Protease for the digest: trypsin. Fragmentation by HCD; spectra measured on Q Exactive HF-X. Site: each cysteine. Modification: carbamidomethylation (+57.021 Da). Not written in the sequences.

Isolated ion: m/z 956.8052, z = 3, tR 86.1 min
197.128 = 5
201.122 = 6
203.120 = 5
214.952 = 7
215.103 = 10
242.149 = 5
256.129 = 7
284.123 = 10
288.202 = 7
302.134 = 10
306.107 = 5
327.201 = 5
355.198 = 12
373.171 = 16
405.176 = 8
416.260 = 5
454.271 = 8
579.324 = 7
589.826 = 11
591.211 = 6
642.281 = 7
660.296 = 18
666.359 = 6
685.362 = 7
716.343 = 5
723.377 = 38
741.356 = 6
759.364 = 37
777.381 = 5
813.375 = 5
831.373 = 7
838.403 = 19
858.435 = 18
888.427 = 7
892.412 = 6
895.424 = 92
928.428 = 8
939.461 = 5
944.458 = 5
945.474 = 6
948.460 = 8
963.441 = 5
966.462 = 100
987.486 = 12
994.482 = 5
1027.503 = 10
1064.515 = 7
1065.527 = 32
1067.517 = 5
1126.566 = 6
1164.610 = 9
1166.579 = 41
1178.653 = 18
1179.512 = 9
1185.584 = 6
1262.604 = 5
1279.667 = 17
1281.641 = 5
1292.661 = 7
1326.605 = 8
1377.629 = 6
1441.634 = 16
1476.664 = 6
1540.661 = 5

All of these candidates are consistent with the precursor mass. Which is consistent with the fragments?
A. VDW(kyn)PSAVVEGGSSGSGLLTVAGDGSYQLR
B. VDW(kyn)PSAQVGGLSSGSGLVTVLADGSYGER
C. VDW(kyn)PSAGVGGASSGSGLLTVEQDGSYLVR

A, that is, VDW(kyn)PSAVVEGGSSGSGLLTVAGDGSYQLR. Match counts for b and y ions: 18 for A, 4 for B and 3 for C.

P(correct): 0.90
Annotation:
  966.46 y9
  895.42 y8
  1166.58 y11
  723.38 y6
  759.36 b7
  1065.53 y10
  838.40 y7
  660.30 b6
  858.44 b8
  1279.67 y12
  355.20 PSAV internal
  987.49 b9
  215.10 b2
  948.46 y9-H2O
  405.18 b3
  256.13 PSA internal
  579.32 y4
  288.20 y2
  642.28 b6-H2O
  201.12 TV internal
  666.36 y5
  1476.66 b16
  741.36 b7-H2O
  242.15 QL internal
  306.11 DW(kyn) internal
  416.26 y3